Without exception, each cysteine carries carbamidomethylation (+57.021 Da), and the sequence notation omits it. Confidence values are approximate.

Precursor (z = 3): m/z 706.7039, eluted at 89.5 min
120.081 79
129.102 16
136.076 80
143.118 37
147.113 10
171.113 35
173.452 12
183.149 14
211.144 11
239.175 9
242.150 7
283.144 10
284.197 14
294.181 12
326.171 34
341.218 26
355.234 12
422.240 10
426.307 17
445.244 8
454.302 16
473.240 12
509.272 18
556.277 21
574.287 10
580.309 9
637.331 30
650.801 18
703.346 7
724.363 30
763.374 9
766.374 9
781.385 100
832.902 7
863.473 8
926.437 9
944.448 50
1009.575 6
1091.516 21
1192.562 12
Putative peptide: AVLGLPLDFTFYGSGASGAFK
Confidence: 0.99
Alternative assignments: none found
Chemical formula: C101H148N22O28 | Mass error: +3.1 ppm | Intensity explained: 86% | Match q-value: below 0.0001 | Species: Sulfurospirillum multivorans | Measured neutral mass: 2117.090 Da
What each peak is:
120.081	imm(F)
129.102	y1-H2O
136.076	imm(Y)
143.118	a2
147.113	y1
171.113	b2
183.149	int(LP-CO)
211.144	int(LP)
284.197	b3
294.181	y2
326.171	int(PLD)
341.218	b4
422.240	y4
426.307	a5
454.302	b5
473.240	int(PLDF)
509.272	y5
574.287	int(PLDFT)
580.309	y6
637.331	y7
724.363	y8
763.374	y9-H2O
781.385	y9
832.902	y16²⁺
926.437	y10-H2O
944.448	y10
1009.575	b10-H2O
1091.516	y11
1192.562	y12

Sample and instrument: Species listed for the study: Sulfurospirillum multivorans and Sulfurospirillum cavolei NBRC 109482. The protease here was trypsin. Instrument: Orbitrap Fusion, HCD.